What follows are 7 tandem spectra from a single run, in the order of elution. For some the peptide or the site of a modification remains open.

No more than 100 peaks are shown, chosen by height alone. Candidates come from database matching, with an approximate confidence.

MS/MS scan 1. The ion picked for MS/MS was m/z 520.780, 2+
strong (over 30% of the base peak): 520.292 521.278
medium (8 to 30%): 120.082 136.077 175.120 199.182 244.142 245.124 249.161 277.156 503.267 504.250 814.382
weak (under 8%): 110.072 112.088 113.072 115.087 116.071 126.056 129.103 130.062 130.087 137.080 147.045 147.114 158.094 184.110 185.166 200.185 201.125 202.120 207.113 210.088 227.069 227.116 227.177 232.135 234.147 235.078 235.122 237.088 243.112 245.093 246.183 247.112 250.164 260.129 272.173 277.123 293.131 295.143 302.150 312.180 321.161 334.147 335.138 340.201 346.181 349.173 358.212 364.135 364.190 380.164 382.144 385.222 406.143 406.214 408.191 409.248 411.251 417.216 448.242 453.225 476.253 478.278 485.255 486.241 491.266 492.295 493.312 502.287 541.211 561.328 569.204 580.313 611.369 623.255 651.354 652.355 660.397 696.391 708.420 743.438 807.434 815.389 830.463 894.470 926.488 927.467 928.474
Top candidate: LIM(+31.99)AGNYVK, 0.75
Neutral mass: 1039.545 Da
Assignments: y(1) 147.114, y(2) 246.183, y(3) 409.248, y(5) 580.313, y(6) 651.354, y(7) 814.382, y(8) 927.467, b(2) 227.177, y(1)-H2O 129.103, y(1)-NH3 130.087, a(2) 199.182, internal-AGN 243.112, internal-GNY 335.138, internal-M(+31.99)AGN 406.143, immonium Y 136.077, immonium Y isotope 137.080, a(2) isotope 200.185, y(6) isotope 652.355, y(7) isotope 815.389, y(8) isotope 928.474

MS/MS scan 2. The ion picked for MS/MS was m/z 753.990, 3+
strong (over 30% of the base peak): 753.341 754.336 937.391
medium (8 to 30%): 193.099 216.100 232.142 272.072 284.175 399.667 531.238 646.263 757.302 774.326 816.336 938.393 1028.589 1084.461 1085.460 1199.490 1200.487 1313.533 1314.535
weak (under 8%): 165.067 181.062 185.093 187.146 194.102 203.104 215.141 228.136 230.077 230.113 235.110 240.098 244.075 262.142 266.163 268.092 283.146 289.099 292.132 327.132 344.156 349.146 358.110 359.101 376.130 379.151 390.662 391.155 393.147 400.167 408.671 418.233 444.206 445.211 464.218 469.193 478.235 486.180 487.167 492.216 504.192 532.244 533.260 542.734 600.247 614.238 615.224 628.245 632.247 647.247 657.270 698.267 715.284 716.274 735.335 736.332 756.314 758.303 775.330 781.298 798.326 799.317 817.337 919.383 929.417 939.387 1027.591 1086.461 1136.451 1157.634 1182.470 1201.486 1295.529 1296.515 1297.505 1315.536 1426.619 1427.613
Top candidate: QC(+57.02)SQQTTLNN(+0.98)FYQDSC(+57.02)HK, 0.99
Molecular formula: C92H138N28O35S2; Calculated mass: 2258.9321 Da; Neutral mass: 2258.948 Da
Assignments: y(2) 284.175, y(3) 444.206, y(4) 531.238, y(5) 646.263, y(6) 774.326, y(7) 937.391, y(8) 1084.461, y(8) 2+ 542.734, y(9) 1199.490, y(9) 2+ 600.247, y(10) 1313.533, y(10) 2+ 657.270, y(11) 1426.619, b(2) 289.099, b(3) 376.130, b(4) 504.192, b(5) 632.247, y(2)-H2O 266.163, y(6)-H2O 756.314, y(6)-NH3 757.302, y(6)-NH3 2+ 379.151, y(7)-H2O 919.383, y(9)-NH3 1182.470, y(10)-H2O 1295.529, y(10)-NH3 1296.515, b(2)-NH3 272.072, b(3)-NH3 359.101, b(4)-H2O 486.180, b(4)-NH3 487.167, b(5)-H2O 614.238, b(5)-NH3 615.224, b(6)-H2O 715.284, b(6)-NH3 716.274, b(7)-H2O 816.336, b(8)-H2O 929.417, internal-TT-H2O 185.093, internal-TL-CO 187.146, internal-TT 203.104, internal-TL 215.141, internal-SQ 216.100, internal-LN 228.136, internal-NN(+0.98) 230.077, internal-QT 230.113, internal-YQ 292.132, internal-SQQT 445.211, y(4) isotope 532.244, y(6)-NH3 isotope 758.303, y(6) isotope 775.330, b(7)-H2O isotope 817.337, y(7) isotope 938.393, y(8) isotope 1085.460, y(8) 2nd isotope 1086.461, y(9) isotope 1200.487, y(9) 2nd isotope 1201.486, y(10) isotope 1314.535, y(10) 2nd isotope 1315.536, y(11) isotope 1427.613

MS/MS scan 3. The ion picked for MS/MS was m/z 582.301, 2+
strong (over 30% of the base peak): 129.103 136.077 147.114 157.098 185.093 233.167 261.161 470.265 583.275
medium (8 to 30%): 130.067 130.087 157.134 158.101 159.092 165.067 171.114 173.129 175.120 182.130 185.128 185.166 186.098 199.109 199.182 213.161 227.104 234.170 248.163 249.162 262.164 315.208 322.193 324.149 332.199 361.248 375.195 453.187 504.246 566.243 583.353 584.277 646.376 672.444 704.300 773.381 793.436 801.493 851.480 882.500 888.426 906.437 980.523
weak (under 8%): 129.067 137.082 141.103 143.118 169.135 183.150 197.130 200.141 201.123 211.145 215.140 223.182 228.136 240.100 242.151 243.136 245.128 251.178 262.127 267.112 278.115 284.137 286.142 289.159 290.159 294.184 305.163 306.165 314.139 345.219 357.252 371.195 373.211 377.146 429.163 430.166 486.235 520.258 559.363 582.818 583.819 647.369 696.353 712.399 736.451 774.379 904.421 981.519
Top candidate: (+26.02)-SAEDFNIITK, 0.60
Neutral mass: 1162.587 Da
Assignments: y(1) 147.114, y(2) 248.163, y(3) 361.248, b(2) 185.093, b(3) 314.139, b(4) 429.163, y(1)-H2O 129.103, y(1)-NH3 130.087, a(2) 157.098, a(3) 286.142, a(2) isotope 158.101, b(2) isotope 186.098

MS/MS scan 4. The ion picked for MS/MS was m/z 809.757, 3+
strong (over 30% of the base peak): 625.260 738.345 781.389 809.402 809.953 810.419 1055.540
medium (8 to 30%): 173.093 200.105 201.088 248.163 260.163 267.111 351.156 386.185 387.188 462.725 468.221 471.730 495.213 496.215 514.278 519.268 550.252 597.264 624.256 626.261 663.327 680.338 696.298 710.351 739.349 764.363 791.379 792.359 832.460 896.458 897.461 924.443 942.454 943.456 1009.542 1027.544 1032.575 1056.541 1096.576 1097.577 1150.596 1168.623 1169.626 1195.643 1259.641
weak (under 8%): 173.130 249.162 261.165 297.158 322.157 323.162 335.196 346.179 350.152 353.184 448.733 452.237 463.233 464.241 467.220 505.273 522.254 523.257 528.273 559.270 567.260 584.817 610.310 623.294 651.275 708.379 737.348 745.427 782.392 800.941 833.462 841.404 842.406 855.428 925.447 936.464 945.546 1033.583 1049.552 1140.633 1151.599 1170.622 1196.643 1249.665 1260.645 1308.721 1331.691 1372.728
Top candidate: AEAMRPAQSILYSLSTK(+57.02)QM(+15.99)TK, 0.75
Neutral mass: 2426.249 Da
Assignments: y(2) 248.163, y(5) 708.379, y(7) 896.458, y(7) 2+ 448.733, y(8) 1009.542, y(8) 2+ 505.273, y(9) 1096.576, y(10) 1259.641, y(11) 1372.728, b(2) 201.088, b(5) 559.270, b(8) 855.428, b(9) 942.454, b(9) 2+ 471.730, b(10) 1055.540, b(10) 2+ 528.273, b(11) 1168.623, b(11) 2+ 584.817, b(12) 1331.691, y(5)-NH3 2+ 346.179, y(6)-CH4SO 745.427, y(7)-CH4SO 832.460, y(8)-CH4SO 945.546, y(9)-CH4SO 1032.575, y(10)-CH4SO 1195.643, y(11)-CH4SO 1308.721, b(9)-H2O 924.443, b(9)-H2O 2+ 462.725, b(10)-H2O 2+ 519.268, a(2) 173.093, a(10) 1027.544, a(11) 1140.633, internal-PAQ 297.158, y(7)-CH4SO isotope 833.462, y(7) isotope 897.461, b(9)-H2O isotope 925.447, b(9) isotope 943.456, y(9)-CH4SO isotope 1033.583, b(10) isotope 1056.541, y(9) isotope 1097.577, b(11) isotope 1169.626, b(11) 2nd isotope 1170.622, y(10)-CH4SO isotope 1196.643, y(10) isotope 1260.645

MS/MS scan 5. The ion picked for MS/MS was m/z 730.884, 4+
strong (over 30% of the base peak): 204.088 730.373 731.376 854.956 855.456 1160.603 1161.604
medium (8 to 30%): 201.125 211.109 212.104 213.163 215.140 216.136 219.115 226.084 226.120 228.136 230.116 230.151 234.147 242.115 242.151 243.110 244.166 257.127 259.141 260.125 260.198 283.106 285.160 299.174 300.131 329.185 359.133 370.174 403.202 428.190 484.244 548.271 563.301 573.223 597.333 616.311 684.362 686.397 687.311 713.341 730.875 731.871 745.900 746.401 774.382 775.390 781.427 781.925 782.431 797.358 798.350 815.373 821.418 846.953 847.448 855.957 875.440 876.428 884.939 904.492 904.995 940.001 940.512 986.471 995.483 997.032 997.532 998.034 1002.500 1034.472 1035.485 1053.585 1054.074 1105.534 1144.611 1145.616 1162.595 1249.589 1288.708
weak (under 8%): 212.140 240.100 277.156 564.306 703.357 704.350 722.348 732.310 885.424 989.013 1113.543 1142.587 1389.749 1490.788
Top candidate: unknown
Neutral mass: 2919.507 Da

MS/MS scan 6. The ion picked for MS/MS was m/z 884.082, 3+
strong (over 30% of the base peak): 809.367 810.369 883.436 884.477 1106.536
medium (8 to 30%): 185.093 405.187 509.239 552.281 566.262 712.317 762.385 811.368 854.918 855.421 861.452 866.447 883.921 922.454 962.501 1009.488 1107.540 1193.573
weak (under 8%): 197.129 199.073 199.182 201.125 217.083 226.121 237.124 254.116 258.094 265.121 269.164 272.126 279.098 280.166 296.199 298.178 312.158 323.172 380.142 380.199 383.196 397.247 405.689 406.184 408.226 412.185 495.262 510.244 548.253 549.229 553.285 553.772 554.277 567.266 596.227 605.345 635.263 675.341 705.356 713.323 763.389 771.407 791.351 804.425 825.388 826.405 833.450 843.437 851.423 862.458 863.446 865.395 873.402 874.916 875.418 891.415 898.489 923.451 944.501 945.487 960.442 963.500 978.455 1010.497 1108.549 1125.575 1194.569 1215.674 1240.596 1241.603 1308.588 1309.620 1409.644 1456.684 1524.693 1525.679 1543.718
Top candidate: GPPQGEPVVTYDTDSPSLPC(+57.02)GSGGFK picked at isotope +1, 0.99
Molecular formula: C115H173N29O41S; Calculated mass: 2648.2064 Da; Organism: Bombyx mori; Neutral mass: 2649.224 Da (M+1 peak)
Assignments: y(4) 408.226, y(5) 495.262, y(6) 552.281, y(7) 712.317, y(8) 809.367, y(8) 2+ 405.187, y(9) 922.454, y(10) 1009.488, y(11) 1106.536, y(11) 2+ 553.772, y(12) 1193.573, y(13) 1308.588, y(14) 1409.644, y(15) 1524.693, b(4) 380.199, b(6) 566.262, b(8) 762.385, b(9) 861.452, b(10) 962.501, b(11) 1125.575, b(12) 1240.596, b(14) 1456.684, b(15) 1543.718, y(8)-H2O 791.351, b(6)-H2O 548.253, b(6)-NH3 549.229, b(9)-H2O 843.437, b(10)-H2O 944.501, b(10)-NH3 945.487, b(15)-H2O 1525.679, internal-SP 185.093, internal-PV 197.129, internal-DT-H2O 199.073, internal-VT 201.125, internal-DT 217.083, internal-PQ 226.121, internal-TY-CO 237.124, internal-SPS-H2O 254.116, internal-PC(+57.02) 258.094, internal-TY 265.121, internal-SPS 272.126, internal-YD 279.098, internal-PSL-H2O 280.166, internal-PVV 296.199, internal-PSL 298.178, internal-PPQ 323.172, internal-GEPV 383.196, internal-PVVT 397.247, internal-PQGE 412.185, internal-PPQGE 509.239, internal-PVVTYD 675.341, y(8) 2+ isotope 405.689, internal-PPQGE isotope 510.244, y(6) isotope 553.285, y(11) 2+ isotope 554.277, b(6) isotope 567.266, y(7) isotope 713.323, b(8) isotope 763.389, y(8) isotope 810.369, y(8) 2nd isotope 811.368, b(9) isotope 862.458, y(9) isotope 923.451, b(10) isotope 963.500, y(10) isotope 1010.497, y(11) isotope 1107.540, y(11) 2nd isotope 1108.549, y(12) isotope 1194.569, b(12) isotope 1241.603

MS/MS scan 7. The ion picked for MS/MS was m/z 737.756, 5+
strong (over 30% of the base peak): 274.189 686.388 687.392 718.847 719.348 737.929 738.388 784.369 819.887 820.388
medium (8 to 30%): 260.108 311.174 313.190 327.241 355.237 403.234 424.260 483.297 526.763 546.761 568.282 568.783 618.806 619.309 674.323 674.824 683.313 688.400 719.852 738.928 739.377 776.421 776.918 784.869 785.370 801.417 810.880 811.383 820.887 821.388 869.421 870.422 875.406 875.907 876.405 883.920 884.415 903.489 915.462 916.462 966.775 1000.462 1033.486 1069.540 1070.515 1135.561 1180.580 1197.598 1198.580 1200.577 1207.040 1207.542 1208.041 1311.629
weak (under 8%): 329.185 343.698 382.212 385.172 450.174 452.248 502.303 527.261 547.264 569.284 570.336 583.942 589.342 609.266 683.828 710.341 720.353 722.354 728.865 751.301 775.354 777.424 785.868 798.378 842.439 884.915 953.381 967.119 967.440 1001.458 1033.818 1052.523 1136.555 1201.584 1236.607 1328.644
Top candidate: VAAIQSIFISHPTGEMMQAMAEM(+57.02)THNDPSVEVR, 0.15; alternatively VAAIQSIFISHPTGEMMQAM(+57.02)AEMTHNDPSVEVR, 0.10; alternatively VAAIQSIFISHPTGEMM(+57.02)QAMAEMTHNDPSVEVR, 0.05
Positional isomers that this scan does not fully resolve.
Neutral mass: 3683.744 Da
Assignments (top candidate): y(2) 274.189, y(3) 403.234, y(4) 502.303, y(6) 686.388, y(6) 2+ 343.698, y(7) 801.417, y(8) 915.462, y(9) 1052.523, y(9) 2+ 526.763, b(4) 355.237, b(5) 483.297, b(15) 2+ 776.421, b(27) 3+ 1000.462, y(10)-H2O 1135.561, y(10)-H2O 2+ 568.282, a(4) 327.241, internal-IQS-H2O 311.174, internal-AIQ 313.190, internal-IQS 329.185, internal-PTGE 385.172, y(9) 2+ isotope 527.261, y(10)-H2O 2+ isotope 568.783, y(10)-H2O 2+ 2nd isotope 569.284, y(6) isotope 687.392, y(6) 2nd isotope 688.400, b(15) 2+ isotope 776.918, b(15) 2+ 2nd isotope 777.424, y(8) isotope 916.462, y(10)-H2O isotope 1136.555

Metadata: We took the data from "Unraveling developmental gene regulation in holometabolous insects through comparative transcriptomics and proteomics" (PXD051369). The analysed material came from Bombyx mori. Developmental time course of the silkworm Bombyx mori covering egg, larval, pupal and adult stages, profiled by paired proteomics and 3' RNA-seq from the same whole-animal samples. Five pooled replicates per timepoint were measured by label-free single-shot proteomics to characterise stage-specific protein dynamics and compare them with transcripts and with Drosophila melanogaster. Recorded for this sample: material: whole animal; time: egg, freshly laid (white); stage: egg. enzyme=trypsin. Run on Orbitrap Exploris 480, fragmented with HCD.